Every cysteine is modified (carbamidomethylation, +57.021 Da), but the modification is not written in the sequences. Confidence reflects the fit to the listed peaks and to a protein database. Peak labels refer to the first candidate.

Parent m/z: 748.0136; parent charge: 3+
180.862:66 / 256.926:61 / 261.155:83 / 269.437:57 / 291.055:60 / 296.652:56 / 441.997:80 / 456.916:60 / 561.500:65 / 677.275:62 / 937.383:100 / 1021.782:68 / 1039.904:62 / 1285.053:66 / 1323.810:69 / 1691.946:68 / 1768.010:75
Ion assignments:
937.383: y8
261.155: y2
677.275: y6
Candidates:
* ISHLGPVSEAAENPYGEDDNK, probability 60%

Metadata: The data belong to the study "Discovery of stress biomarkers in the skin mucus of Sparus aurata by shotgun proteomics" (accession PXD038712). Sample: Sparus aurata. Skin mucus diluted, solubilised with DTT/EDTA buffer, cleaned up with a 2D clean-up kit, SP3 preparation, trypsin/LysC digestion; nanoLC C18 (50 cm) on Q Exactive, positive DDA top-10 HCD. Proteins were cut into peptides with trypsin. For these measurements the instrument was Q Exactive.